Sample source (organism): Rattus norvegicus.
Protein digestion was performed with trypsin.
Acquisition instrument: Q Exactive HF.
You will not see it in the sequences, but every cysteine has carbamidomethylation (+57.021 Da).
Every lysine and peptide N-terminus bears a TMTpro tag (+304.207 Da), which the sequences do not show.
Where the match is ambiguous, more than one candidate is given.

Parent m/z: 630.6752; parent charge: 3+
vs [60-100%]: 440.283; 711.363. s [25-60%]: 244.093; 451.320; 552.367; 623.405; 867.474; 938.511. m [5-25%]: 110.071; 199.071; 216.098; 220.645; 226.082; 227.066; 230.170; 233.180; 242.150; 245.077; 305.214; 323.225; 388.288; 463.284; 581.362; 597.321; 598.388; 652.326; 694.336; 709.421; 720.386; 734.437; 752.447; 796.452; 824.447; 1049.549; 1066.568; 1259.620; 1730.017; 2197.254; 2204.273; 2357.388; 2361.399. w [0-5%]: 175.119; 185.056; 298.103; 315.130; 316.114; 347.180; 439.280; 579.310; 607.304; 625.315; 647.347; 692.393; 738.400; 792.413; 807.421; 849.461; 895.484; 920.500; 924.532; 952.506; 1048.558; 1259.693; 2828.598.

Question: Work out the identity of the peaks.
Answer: {"451.320": "y_1", "552.367": "y_2", "623.405": "y_3", "752.447": "y_4", "867.474": "y_5", "938.511": "y_6", "1066.568": "y_7", "711.363": "b_3", "824.447": "b_4", "952.506": "b_5", "734.437": "y_4-H2O", "849.461": "y_5-H2O", "920.500": "y_6-H2O", "1048.558": "y_7-H2O", "1049.549": "y_7-NH3", "694.336": "b_3-NH3", "807.421": "b_4-NH3", "796.452": "a_4", "227.066": "DE-H2O internal", "242.150": "LQ internal", "245.077": "DE internal", "298.103": "ADE-H2O internal", "315.130": "QAD internal", "316.114": "ADE internal", "305.214": "whole tag"}

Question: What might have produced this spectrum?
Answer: NEYLQADEATK (almost certain, 99%)

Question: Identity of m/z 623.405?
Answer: Identity of m/z 623.405: y_3 - the last 3 residues (ATK), charge 1+.

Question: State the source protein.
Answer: E3 ubiquitin-protein ligase RNF14 (Rnf14, A6J3G1), residues 367 to 377; the same sequence is also encoded elsewhere (other genes: 1).

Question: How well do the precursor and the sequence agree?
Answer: Taking 630.6749 as the calculated m/z, the error equals +0.5 ppm.